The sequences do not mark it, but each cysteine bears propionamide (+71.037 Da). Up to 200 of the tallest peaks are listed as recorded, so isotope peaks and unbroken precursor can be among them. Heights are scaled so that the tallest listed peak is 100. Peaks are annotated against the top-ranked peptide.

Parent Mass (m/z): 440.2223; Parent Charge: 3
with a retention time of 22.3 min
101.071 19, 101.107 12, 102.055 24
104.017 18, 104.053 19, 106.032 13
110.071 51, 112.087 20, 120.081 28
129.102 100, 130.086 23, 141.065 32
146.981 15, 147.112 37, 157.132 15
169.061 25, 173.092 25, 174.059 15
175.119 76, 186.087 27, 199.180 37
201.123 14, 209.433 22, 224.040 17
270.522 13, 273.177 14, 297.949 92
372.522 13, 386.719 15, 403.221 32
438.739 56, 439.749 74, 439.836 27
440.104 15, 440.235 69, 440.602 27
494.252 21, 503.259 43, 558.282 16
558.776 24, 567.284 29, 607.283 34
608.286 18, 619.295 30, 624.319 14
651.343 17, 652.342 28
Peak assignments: y1 +R (175.119), y4++ +TLR (273.177), y6++ +ME (403.221), y8++ +EA (503.259), y9++ +Q (567.284), y10++ +N (624.319), b2 +AN (186.087), y8-H2O++ (494.252), y9-H2O++ (558.282), y9-NH3++ (558.776), b2-NH3 (169.061), imm. Q (101.071), imm. E (102.055), imm. M (104.053), imm. R-NH3 (112.087)
Top candidate: ANQEAMETLRR
ID confidence: almost certain, 99%
Theoretical neutral mass: 1317.6459 Da
Matched intensity: 29%
Cleavages seen: 6 of 10
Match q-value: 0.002
Protein: Partitioning defective 3 homolog (Pard3, Q99NH2)
Location: 654-664
Organism: Mus musculus
Measured neutral mass: 1317.645 Da
Residues the ladder does not order: E4-A5, M6-E7, T8-R10

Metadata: The origin of the sample is Mus musculus. Experimental condition: strain: NIH-3T3; material: fibroblast cells; treatment: retroviral transduction of ARHGAP36-LAP; time: 24 hours after transduction; medium: DMEM with 10% calf serum; extract: LAP tandem affinity purification (anti-GFP and S-protein beads), on-bead digest. The enzyme used for digestion was trypsin.